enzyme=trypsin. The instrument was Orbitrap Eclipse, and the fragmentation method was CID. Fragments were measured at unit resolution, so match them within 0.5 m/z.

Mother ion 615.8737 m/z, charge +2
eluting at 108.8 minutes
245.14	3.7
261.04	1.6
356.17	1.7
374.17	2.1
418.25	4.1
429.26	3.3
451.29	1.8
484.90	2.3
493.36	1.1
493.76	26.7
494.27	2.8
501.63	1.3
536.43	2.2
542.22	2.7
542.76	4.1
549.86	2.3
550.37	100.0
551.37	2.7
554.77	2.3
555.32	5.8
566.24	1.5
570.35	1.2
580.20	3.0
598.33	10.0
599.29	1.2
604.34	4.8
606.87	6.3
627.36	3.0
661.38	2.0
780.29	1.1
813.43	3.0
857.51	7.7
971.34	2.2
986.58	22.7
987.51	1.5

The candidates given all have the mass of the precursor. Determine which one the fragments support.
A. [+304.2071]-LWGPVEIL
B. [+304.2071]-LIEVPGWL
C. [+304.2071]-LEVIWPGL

It's A: [+304.2071]-LWGPVEIL. The matched b and y ions number 10 for A, 2 for B and 2 for C.

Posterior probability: 99%
Ions assigned: [(986.58, "b6"), (857.51, "b5"), (606.87, "parent-H2O 2+"), (604.34, "b2"), (418.25, "b1"), (245.14, "y2"), (627.36, "y6"), (813.43, "y7"), (374.17, "y3"), (661.38, "b3"), (987.51, "b6 iso1")]